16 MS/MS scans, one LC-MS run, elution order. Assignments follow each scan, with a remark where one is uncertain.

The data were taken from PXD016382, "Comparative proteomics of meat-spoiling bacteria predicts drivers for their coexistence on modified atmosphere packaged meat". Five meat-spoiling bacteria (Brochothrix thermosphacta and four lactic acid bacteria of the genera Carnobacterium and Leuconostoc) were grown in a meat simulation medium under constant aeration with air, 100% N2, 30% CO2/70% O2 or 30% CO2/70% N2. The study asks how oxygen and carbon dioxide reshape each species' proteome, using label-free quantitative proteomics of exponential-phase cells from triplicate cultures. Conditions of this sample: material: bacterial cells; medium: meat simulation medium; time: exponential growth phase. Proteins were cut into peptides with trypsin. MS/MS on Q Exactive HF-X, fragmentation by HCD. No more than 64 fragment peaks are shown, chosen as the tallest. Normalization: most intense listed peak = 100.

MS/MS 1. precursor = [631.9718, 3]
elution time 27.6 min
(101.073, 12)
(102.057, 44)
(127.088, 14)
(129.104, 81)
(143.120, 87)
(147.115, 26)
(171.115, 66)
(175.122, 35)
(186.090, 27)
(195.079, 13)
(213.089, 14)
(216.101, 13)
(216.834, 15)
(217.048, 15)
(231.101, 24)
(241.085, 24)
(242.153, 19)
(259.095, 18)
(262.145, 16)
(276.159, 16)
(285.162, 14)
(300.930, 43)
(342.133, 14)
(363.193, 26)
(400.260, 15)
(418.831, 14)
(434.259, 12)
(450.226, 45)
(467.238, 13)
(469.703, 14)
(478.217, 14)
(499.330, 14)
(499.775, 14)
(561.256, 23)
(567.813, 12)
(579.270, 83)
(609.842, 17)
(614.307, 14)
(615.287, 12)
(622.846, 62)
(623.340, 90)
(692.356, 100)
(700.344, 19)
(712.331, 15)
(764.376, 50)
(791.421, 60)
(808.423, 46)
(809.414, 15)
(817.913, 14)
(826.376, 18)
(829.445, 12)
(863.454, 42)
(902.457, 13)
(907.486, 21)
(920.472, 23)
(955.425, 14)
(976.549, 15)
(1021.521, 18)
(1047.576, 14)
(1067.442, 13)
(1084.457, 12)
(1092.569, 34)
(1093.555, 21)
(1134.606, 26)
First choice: EETNKQNEEVIESSEK selected as M+1 (99%)
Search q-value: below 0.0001
From protein: CdaA regulatory protein CdaR (CNY62_03630, A0A1D2L2N7)
Position in protein: 325-340
Neutral mass: 1892.894 Da (M+1 peak)
Labelled peaks: imm. Q at 101.073, a1 at 102.057, y1-H2O at 129.104, y1 at 147.115, a2 at 231.101, b2-H2O at 241.085, b2 at 259.095, y2 at 276.159, b3-H2O at 342.133, y3 at 363.193, y4 at 450.226, b8-H2O(2+) at 478.217, y5-H2O at 561.256, y5 at 579.270, y6 at 692.356, b6-H2O at 712.331, y7 at 791.421, y14(2+) at 817.913, b7-H2O at 826.376, y8-H2O at 902.457, y8 at 920.472, b8-H2O at 955.425

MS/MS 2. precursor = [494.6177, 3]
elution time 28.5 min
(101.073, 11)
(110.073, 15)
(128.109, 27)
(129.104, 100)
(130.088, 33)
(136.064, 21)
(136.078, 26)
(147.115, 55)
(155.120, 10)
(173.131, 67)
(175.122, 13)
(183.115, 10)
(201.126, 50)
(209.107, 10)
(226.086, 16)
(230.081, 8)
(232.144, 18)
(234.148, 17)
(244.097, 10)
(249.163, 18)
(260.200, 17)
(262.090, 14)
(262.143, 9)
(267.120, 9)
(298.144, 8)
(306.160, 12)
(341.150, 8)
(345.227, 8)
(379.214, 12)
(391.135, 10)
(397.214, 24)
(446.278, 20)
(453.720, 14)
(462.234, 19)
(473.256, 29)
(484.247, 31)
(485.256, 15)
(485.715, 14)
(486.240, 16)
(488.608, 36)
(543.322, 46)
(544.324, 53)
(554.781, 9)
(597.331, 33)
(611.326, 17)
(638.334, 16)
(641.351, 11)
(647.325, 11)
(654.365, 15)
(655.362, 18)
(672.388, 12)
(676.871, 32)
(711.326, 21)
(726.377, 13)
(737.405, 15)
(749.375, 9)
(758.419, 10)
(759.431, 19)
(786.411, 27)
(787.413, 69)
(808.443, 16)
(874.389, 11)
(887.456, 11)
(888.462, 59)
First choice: KADNAPEREPILK selected as M+1 (85%)
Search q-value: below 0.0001
From protein: Cobalt ABC transporter ATP-binding protein (CNY62_07715, A0A1D2LWQ2)
Position in protein: 282-294
Neutral mass: 1480.831 Da (M+1 peak)
Labelled peaks: y1-H2O at 129.104, y1-NH3 at 130.088, y1 at 147.115, b2-NH3 at 183.115, y2 at 260.200, b3-NH3 at 298.144, prec-NH3(3+) at 488.608, b10(2+) at 554.781, b11(2+) at 611.326, y11(2+) at 641.351, y12(2+) at 676.871

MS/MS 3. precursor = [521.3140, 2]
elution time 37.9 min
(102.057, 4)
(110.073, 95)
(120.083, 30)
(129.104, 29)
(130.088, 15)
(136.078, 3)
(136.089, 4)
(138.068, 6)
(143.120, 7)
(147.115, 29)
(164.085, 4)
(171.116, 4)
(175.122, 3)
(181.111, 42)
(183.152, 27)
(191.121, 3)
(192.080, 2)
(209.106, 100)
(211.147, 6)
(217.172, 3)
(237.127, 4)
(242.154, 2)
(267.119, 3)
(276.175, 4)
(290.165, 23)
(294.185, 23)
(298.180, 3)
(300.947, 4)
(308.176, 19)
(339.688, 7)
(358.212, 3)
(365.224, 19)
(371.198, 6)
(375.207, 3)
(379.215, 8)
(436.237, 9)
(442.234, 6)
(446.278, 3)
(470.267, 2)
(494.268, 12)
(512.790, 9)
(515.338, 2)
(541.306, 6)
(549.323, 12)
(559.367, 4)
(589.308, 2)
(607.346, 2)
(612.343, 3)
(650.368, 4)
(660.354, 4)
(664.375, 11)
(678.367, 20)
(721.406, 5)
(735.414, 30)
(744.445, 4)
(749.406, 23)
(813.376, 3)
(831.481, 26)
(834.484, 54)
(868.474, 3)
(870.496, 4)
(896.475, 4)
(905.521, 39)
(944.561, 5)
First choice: PISTQVLQR (55%)
Neutral mass: 1040.613 Da
Labelled peaks: y1 at 175.122, a2 at 183.152, b2 at 211.147, b3 at 298.180, y4 at 515.338, y6 at 744.445, y7 at 831.481, y8 at 944.561

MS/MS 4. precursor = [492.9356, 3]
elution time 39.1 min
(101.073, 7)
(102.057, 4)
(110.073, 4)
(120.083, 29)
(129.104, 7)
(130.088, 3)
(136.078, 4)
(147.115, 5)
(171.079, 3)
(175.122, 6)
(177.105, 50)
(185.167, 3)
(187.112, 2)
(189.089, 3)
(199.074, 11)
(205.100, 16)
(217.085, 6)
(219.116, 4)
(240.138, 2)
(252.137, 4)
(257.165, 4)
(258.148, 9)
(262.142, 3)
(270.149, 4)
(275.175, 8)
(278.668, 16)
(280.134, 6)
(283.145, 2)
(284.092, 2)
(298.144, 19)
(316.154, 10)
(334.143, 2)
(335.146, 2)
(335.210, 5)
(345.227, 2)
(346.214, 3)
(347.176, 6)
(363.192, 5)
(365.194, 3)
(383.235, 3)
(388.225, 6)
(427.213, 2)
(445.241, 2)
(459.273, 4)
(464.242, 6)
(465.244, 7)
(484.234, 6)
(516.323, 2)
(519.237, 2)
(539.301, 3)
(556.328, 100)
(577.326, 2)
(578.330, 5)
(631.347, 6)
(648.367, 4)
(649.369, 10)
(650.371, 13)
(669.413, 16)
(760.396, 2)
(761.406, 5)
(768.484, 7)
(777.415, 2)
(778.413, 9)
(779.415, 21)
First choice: AAHFGFTIDKPSGK selected as M+1 (85%)
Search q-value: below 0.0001
From protein: ABC transporter ATP-binding protein (CNY62_02695, A0A1D2L7Y9)
Position in protein: 315-328
Neutral mass: 1475.785 Da (M+1 peak)
Labelled peaks: imm. H at 110.073, imm. F at 120.083, y1-H2O at 129.104, y1-NH3 at 130.088, y1 at 147.115, y2-NH3 at 187.112, b4-H2O(2+) at 205.100, b6(2+) at 316.154, y4 at 388.225, b4 at 427.213, y12(3+) at 445.241, b5 at 484.234, y5 at 516.323, y6 at 631.347

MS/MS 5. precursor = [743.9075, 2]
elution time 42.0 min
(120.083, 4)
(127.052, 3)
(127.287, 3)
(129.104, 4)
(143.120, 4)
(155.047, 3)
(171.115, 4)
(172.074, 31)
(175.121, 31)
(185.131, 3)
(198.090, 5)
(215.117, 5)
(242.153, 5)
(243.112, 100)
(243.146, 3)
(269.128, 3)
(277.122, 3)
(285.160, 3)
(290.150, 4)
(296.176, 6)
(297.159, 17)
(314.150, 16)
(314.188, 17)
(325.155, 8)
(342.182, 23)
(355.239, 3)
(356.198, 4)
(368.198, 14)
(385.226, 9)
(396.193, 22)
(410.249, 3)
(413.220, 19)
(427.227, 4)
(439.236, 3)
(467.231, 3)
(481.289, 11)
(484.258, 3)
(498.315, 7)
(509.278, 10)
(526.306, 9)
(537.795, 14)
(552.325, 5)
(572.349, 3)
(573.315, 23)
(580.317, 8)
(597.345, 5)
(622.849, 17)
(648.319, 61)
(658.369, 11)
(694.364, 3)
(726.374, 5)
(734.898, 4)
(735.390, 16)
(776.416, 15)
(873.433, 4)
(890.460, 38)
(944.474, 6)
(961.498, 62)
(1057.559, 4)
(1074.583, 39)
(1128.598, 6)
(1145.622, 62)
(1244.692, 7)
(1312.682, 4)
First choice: GNAVALANKPNFDR (99%)
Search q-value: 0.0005
Neutral mass: 1485.800 Da
Labelled peaks: imm. F at 120.083, int AV-CO at 143.120, b2-NH3 at 155.047, int AV at 171.115, b2 at 172.074, y1 at 175.121, int AL at 185.131, a3 at 215.117, int AVA at 242.153, b3 at 243.112, int NK at 243.146, int NAV at 285.160, y2 at 290.150, a4 at 314.188, b4-NH3 at 325.155, b4 at 342.182, int AVAL at 355.239, int NAVA at 356.198, a5 at 385.226, b5-NH3 at 396.193, b5 at 413.220, b6-NH3 at 509.278, b6 at 526.306, y9(2+) at 537.795, y10(2+) at 573.315, b7-NH3 at 580.317, b7 at 597.345, y11(2+) at 622.849, y5 at 648.319, y12(2+) at 658.369, b8-NH3 at 694.364, prec-H2O(2+) at 734.898, prec-NH3(2+) at 735.390, y6 at 776.416, y7-NH3 at 873.433, y7 at 890.460, y8-NH3 at 944.474, y8 at 961.498, y9-NH3 at 1057.559, y9 at 1074.583, y10-NH3 at 1128.598, y10 at 1145.622, y11 at 1244.692, b13 at 1312.682

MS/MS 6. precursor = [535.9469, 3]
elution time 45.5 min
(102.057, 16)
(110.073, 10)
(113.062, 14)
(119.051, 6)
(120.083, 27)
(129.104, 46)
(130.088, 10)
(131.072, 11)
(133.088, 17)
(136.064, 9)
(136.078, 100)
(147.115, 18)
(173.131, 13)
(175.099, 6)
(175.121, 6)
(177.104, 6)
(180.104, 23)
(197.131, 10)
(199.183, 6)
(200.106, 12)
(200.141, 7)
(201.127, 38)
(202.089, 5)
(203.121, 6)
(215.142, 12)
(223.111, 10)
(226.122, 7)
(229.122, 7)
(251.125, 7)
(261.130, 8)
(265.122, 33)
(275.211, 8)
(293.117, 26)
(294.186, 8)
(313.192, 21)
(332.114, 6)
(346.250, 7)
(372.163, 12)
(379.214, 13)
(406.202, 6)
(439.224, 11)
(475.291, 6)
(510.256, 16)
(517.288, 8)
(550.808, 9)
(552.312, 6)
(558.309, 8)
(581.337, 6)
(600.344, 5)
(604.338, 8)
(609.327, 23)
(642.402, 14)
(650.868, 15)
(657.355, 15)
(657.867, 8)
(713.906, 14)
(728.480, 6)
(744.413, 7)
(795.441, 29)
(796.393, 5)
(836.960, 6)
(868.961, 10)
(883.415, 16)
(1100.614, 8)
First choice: HQIMVISDEIYEK selected as M+1 (99%)
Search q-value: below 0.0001
From protein: Aminotransferase (aspB, A0A1D2K806)
Position in protein: 197-209
Neutral mass: 1604.819 Da (M+1 peak)
Labelled peaks: imm. E at 102.057, imm. H at 110.073, y1-H2O at 129.104, y1-NH3 at 130.088, imm. Y at 136.078, y1 at 147.115, int SDE at 332.114, b3 at 379.214, int EIY at 406.202, y3 at 439.224, b4 at 510.256, y4 at 552.312, b5 at 609.327, y7 at 883.415

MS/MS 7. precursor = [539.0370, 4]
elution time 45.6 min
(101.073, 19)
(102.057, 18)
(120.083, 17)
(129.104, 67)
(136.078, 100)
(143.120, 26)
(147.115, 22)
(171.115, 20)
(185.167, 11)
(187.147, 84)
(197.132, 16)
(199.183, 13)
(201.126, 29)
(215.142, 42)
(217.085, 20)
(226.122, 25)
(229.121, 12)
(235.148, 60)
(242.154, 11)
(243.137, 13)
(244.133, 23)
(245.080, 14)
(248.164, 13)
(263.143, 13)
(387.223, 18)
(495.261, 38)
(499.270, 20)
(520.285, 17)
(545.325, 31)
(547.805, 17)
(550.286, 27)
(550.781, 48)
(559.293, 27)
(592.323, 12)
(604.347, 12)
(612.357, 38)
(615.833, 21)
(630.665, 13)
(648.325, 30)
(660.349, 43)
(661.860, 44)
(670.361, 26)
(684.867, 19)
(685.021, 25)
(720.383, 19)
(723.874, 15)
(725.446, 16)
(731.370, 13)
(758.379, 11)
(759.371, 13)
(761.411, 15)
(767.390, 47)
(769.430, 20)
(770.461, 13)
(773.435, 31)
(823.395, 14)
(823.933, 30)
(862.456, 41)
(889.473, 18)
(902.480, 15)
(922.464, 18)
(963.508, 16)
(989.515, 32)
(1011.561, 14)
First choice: VYDKISSEIQSEIDQNRK selected as M+1 (99%)
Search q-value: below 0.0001
From protein: Peptide chain release factor 1 (prfA, A0A1D2KDG6)
Position in protein: 276-293
Neutral mass: 2152.119 Da (M+1 peak)
Labelled peaks: imm. Q at 101.073, imm. E at 102.057, y1-H2O at 129.104, imm. Y at 136.078, y1 at 147.115, int IS at 201.126, int EI-CO at 215.142, int SE at 217.085, int ID at 229.121, a2 at 235.148, int IQ at 242.154, int EI at 243.137, int DK at 244.133, b2 at 263.143, y6(2+) at 387.223, y8(2+) at 495.261, int YDKI at 520.285, y4 at 545.325, y9-H2O(2+) at 550.286, y9-NH3(2+) at 550.781, y9(2+) at 559.293, y15(3+) at 592.323, y10(2+) at 615.833, y16(3+) at 630.665, y5 at 660.349, y17(3+) at 685.021, y12(2+) at 723.874, y13-H2O(2+) at 758.379, y13(2+) at 767.390, y6 at 773.435, y14(2+) at 823.933, y7 at 902.480, b8 at 922.464, y8 at 989.515

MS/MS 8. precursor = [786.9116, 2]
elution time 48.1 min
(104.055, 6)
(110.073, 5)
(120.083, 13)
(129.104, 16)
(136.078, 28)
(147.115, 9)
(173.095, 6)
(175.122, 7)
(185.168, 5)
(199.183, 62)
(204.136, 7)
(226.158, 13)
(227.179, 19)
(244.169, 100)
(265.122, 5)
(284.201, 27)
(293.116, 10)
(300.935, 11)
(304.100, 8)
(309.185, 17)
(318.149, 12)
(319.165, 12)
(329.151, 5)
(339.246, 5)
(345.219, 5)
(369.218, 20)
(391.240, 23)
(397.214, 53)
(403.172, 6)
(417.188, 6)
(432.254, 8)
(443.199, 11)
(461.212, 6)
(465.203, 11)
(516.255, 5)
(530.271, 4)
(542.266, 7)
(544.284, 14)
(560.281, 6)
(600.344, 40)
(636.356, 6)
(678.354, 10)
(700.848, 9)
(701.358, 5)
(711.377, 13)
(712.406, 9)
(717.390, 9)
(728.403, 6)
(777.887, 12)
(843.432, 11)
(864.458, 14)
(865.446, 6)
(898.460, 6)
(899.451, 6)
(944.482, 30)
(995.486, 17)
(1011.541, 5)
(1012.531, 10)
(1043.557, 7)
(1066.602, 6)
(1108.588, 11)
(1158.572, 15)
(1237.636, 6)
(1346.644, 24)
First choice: IIGMDVTDQPALD(cam)K (75%)
Neutral mass: 1571.809 Da
Labelled peaks: imm. M at 104.055, y1-H2O at 129.104, y1 at 147.115, a2 at 199.183, b2 at 227.179, b3 at 284.201, int GMD at 304.100, y2 at 319.165, int GMDV at 403.172, int IGMD at 417.188, y3 at 432.254, b5 at 530.271, y5 at 600.344, y6-NH3 at 711.377, y6 at 728.403, y7 at 843.432, y8 at 944.482, y9 at 1043.557, y10 at 1158.572, b12-NH3 at 1237.636, y12 at 1346.644

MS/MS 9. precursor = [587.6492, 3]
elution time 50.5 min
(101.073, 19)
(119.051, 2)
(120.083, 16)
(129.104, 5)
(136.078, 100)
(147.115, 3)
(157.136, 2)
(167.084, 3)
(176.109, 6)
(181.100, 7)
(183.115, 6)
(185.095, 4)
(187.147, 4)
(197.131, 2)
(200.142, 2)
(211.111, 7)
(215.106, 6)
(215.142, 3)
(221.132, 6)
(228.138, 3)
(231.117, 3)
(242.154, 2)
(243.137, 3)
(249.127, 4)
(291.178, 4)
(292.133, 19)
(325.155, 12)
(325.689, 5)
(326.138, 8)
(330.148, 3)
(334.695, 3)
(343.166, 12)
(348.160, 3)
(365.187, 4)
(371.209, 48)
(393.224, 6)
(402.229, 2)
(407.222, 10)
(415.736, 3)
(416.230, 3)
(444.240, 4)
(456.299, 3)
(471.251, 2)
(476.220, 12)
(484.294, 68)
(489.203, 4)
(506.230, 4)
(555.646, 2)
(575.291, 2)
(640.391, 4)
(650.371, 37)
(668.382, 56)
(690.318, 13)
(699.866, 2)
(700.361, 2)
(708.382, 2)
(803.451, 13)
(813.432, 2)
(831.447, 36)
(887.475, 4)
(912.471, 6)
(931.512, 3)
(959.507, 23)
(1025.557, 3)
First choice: FTLTGSQLGFNGDFKK selected as M+1 (75%)
Neutral mass: 1759.926 Da (M+1 peak)
Labelled peaks: imm. Q at 101.073, imm. F at 120.083, y1-H2O at 129.104, y1 at 147.115, a2 at 221.132, b2-H2O at 231.117, b2 at 249.127, y13(2+) at 699.866, y6 at 708.382, b9-H2O at 887.475, y8 at 912.471, y9 at 1025.557

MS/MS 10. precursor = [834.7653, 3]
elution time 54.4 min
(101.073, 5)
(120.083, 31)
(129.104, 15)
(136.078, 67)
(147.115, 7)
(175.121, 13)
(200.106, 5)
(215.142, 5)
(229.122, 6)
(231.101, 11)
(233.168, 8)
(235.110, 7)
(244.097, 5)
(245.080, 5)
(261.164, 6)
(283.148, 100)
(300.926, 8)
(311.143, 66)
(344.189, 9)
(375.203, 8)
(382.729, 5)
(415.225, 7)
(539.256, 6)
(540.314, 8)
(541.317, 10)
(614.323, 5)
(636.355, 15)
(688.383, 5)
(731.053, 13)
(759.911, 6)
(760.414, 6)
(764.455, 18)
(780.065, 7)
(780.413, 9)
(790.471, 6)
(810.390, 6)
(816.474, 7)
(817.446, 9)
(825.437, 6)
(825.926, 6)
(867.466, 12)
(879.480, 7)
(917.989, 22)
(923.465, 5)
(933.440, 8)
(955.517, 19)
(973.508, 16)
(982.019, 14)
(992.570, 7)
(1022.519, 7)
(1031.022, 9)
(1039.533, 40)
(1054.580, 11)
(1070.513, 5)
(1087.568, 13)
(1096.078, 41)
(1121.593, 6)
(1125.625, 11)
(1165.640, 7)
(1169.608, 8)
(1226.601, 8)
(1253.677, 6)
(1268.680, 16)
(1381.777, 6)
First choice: YFLDQTTNHIFELDKGQLYR selected as M+1 (99%)
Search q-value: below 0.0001
From protein: ABC transporter ATP-binding protein (BTBSAS_140015, A0A1D2LAS6)
Position in protein: 216-235
Neutral mass: 2501.274 Da (M+1 peak)
Labelled peaks: imm. Q at 101.073, imm. F at 120.083, imm. Y at 136.078, y1 at 175.121, int LD at 229.122, int FL-CO at 233.168, int DQ at 244.097, int FL at 261.164, a2 at 283.148, b2 at 311.143, y6(2+) at 382.729, b4 at 539.256, y5 at 636.355, y18(3+) at 731.053, y12(2+) at 759.911, y12(2+) isotope at 760.414, y6 at 764.455, y14(2+) at 867.466, y7 at 879.480, y15(2+) at 917.989, y16-NH3(2+) at 973.508, y16(2+) at 982.019, y8 at 992.570, y17-NH3(2+) at 1031.022, y17(2+) at 1039.533, y18-NH3(2+) at 1087.568, y18(2+) at 1096.078, y19(2+) at 1169.608, y10 at 1268.680, y11 at 1381.777

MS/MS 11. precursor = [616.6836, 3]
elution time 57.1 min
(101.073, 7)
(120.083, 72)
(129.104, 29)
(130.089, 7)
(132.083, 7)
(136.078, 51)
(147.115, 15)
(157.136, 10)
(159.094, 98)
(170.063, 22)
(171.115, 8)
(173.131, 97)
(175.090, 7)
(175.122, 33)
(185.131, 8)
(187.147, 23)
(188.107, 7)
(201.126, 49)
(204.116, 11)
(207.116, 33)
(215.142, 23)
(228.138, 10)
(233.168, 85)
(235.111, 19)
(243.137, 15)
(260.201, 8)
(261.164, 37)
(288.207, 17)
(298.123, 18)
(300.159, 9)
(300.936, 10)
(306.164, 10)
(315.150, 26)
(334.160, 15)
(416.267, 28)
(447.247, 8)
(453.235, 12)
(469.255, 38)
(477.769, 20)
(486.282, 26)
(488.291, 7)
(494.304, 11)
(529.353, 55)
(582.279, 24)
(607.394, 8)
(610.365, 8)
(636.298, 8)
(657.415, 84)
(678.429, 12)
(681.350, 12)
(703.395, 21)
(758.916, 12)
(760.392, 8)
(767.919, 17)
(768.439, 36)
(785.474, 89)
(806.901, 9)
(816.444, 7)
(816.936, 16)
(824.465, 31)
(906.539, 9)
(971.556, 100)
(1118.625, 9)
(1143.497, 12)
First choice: SLLEADK(cam)QDLALSFLK (70%)
Neutral mass: 1847.029 Da
Labelled peaks: imm. Q at 101.073, imm. F at 120.083, y1-H2O at 129.104, y1-NH3 at 130.089, y1 at 147.115, a2 at 173.131, b2 at 201.126, y2 at 260.201, int DLA at 300.159, y4 at 494.304, y5 at 607.394, y10(2+) at 610.365, y6 at 678.429, y12(2+) at 703.395, y13-H2O(2+) at 758.916, y13(2+) at 767.919, y14(2+) at 824.465, y8 at 906.539

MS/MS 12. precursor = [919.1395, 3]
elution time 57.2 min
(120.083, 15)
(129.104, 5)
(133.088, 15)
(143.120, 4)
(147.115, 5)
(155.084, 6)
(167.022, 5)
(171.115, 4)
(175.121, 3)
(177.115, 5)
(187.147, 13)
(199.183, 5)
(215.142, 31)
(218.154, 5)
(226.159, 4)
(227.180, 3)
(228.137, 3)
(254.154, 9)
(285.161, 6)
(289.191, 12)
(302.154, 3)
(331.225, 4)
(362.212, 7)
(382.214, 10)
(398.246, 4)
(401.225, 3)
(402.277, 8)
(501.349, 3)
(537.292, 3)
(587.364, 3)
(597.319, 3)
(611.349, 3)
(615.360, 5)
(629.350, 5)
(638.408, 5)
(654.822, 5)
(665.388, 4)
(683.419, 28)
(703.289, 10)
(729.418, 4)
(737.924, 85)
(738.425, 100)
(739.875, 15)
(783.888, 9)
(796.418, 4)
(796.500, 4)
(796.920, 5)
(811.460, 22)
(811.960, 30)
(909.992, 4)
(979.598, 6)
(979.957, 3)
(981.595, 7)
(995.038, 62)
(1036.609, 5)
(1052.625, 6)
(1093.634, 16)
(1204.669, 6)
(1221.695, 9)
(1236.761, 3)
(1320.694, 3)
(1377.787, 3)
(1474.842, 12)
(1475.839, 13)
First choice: HQWMSQSDFSNGIALANALPGPIATK selected as M+1 (55%)
Neutral mass: 2754.397 Da (M+1 peak)
Labelled peaks: imm. F at 120.083, y1-H2O at 129.104, y1 at 147.115, y7 at 683.419, b12(2+) at 703.289, y8 at 796.500, b18(2+) at 979.957, y10 at 981.595, y11 at 1052.625

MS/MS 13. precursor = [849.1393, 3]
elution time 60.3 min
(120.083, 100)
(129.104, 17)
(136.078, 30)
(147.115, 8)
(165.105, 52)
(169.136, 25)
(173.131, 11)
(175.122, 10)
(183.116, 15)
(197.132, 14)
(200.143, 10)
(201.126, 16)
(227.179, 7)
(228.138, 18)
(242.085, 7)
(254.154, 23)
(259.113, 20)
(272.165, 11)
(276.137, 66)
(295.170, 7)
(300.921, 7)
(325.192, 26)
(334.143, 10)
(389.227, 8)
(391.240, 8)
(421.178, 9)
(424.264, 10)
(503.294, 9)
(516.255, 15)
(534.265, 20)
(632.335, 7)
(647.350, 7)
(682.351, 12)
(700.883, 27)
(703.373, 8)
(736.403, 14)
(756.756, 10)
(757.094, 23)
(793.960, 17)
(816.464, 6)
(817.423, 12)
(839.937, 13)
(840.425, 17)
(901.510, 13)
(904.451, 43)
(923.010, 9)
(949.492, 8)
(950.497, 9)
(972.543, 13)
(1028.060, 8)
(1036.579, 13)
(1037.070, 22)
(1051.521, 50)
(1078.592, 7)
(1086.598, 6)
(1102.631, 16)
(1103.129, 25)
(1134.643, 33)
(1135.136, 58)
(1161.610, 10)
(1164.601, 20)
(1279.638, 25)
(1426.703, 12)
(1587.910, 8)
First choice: FQPVQVEEPSIKDSIM(ox)ILQGLR selected as M+2 (80%) or FQPVQ(deam)VEEPSIKDSIM(ox)ILQGLR selected as M+1 (5%)
The 1 Da shift has two readings: isotope or deamidation.
Neutral mass: 2544.396 Da (M+2 peak)
Labelled peaks, taking the likeliest candidate: imm. F at 120.083, y1 at 175.122, b2-NH3 at 259.113, b2 at 276.137, int QPV at 325.192, int PVQV at 424.264, b6-NH3 at 682.351, y20(3+) at 756.756, y20(3+) isotope at 757.094, y14(2+) at 793.960, y16(2+) at 923.010, y17(2+) at 972.543, y18-NH3(2+) at 1028.060, y18(2+) at 1036.579, y20-CH4SO(2+) at 1102.631, y20-CH4SO(2+) isotope at 1103.129, y20(2+) at 1134.643, y20(2+) isotope at 1135.136

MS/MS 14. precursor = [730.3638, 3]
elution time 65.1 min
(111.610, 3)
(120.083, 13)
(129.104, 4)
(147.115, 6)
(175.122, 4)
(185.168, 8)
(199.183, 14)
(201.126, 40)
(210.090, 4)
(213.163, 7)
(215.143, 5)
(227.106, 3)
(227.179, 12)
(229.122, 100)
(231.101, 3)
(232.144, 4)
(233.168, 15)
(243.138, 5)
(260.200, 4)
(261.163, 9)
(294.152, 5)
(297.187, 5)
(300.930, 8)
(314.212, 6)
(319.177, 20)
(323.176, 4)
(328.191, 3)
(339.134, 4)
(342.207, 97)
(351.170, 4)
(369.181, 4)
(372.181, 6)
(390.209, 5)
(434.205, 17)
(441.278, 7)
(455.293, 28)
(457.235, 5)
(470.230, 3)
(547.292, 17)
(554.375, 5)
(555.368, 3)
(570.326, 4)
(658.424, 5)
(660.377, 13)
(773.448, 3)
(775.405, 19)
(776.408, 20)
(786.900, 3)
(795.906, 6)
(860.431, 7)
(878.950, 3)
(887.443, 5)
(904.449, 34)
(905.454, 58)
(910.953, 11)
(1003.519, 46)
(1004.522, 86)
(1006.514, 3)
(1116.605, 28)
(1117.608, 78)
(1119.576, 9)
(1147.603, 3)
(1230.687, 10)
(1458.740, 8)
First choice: N(-nh3)GTLTEESVQEIVDHFIM(ox)K (35%)
Neutral mass: 2188.070 Da
Labelled peaks: imm. F at 120.083, y1-H2O at 129.104, y1 at 147.115, y2 at 294.152, b4-H2O at 351.170, b4 at 369.181, y3-NH3 at 390.209, b5 at 470.230, y13-H2O(2+) at 786.900, y13(2+) at 795.906, y14(2+) at 860.431, y15-CH4SO(2+) at 878.950, y15(2+) at 910.953, y9 at 1147.603

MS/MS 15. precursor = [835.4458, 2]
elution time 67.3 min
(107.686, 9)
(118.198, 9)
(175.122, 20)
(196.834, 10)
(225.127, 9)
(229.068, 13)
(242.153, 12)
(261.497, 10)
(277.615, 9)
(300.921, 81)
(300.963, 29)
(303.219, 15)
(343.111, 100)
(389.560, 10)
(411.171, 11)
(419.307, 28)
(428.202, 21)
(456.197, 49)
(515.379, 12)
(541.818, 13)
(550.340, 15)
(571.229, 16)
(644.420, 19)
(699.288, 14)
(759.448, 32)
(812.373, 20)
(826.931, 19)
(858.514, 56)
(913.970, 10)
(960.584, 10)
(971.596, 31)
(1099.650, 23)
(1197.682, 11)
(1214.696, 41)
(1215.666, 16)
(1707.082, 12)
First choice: MN(-nh3)NIDQLVDEIVKR (65%) or MNN(-nh3)IDQLVDEIVKR (10%)
The fragments leave the site open.
Neutral mass: 1668.877 Da
Labelled peaks, taking the likeliest candidate: y1 at 175.122, b2 at 229.068, int QL at 242.153, y2 at 303.219, b3 at 343.111, a4 at 428.202, b4 at 456.197, y4 at 515.379, y9-NH3(2+) at 541.818, y9(2+) at 550.340, b5 at 571.229, y5 at 644.420, b6 at 699.288, y6 at 759.448, b7 at 812.373, prec-NH3(2+) at 826.931, y7 at 858.514, y8 at 971.596, y9 at 1099.650, y10-NH3 at 1197.682, y10 at 1214.696

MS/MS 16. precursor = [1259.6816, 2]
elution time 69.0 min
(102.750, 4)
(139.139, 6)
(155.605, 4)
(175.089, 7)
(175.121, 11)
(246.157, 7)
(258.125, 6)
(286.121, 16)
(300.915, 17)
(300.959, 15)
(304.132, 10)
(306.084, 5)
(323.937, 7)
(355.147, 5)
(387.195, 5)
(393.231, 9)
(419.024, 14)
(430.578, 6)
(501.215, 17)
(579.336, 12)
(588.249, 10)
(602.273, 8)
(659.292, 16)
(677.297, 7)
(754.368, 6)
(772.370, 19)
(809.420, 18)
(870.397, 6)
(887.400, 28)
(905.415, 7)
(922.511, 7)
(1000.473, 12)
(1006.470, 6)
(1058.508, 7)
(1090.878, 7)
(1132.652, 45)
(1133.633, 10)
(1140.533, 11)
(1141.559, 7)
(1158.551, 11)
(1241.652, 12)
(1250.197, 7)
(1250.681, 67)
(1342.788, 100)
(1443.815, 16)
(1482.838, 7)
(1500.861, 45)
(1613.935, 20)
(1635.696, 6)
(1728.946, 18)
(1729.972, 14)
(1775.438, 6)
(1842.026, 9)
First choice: W(ox)TSQSALDLGTPLPLITESVFAR (70%)
Neutral mass: 2517.349 Da
Labelled peaks: a1 at 175.089, y1 at 175.121, y2 at 246.157, b2-H2O at 286.121, b2 at 304.132, int SALD at 387.195, y3 at 393.231, b4-H2O at 501.215, y5 at 579.336, b5-H2O at 588.249, b6-H2O at 659.292, b6 at 677.297, b7-H2O at 772.370, y7 at 809.420, b8-H2O at 887.400, b8 at 905.415, y8 at 922.511, b9-H2O at 1000.473, b10-NH3 at 1058.508, y10 at 1132.652, b11-H2O at 1158.551, prec-H2O(2+) at 1250.681, y12 at 1342.788, y13 at 1443.815, y14-H2O at 1482.838, y14 at 1500.861, y15 at 1613.935, y16 at 1728.946, y17 at 1842.026